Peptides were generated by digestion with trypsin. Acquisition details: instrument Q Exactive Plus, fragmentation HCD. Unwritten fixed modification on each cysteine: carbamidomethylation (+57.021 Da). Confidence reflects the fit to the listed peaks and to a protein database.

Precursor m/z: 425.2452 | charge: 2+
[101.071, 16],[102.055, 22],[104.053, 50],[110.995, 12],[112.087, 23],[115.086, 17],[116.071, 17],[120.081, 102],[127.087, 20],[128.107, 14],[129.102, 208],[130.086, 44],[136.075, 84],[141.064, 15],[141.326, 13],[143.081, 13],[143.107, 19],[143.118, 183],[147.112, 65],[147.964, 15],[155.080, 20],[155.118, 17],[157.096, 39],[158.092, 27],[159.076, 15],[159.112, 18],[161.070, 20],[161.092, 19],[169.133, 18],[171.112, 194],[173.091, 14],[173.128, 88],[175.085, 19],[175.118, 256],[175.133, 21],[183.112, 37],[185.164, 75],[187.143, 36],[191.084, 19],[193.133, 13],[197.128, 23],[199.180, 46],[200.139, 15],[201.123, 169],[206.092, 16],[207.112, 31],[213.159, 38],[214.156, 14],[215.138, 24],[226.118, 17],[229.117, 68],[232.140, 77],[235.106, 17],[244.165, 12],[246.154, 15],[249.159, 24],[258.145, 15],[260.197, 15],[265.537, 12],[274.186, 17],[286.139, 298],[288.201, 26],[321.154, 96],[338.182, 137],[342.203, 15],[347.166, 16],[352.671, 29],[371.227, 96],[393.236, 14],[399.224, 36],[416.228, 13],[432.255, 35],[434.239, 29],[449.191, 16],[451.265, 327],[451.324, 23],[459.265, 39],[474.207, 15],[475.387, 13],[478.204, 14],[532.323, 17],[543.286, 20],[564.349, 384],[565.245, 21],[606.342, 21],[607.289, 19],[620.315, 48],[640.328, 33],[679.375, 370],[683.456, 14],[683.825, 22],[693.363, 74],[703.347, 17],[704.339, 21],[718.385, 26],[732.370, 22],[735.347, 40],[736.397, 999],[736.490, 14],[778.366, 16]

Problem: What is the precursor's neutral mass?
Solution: 848.476 Da; that is (m/z − 1.00728) times 2.

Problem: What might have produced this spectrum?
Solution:
  LGDIIYR, probability 0.99

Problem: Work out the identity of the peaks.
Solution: 175.118 [y1], 338.182 [y2], 451.265 [y3], 564.349 [y4], 679.375 [y5], 736.397 [y6], 171.112 [b2], 286.139 [b3], 399.224 [b4], 158.092 [y1-17], 321.154 [y2-17], 434.239 [y3-17], 718.385 [y6-18], 143.118 [a2], 258.145 [a3], 371.227 [a4], 201.123 [int DI-28], 229.117 [int DI], 342.203 [int DII], 112.087 [Imm-R-17], 136.075 [Imm-Y]

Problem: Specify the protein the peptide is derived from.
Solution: V-type proton ATPase catalytic subunit A (AXG93_903s1220, A0A176W0V3), residues 578 to 584.

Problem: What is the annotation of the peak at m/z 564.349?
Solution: That peak, m/z 564.349, is y4: the last 4 residues (IIYR), charge 1+.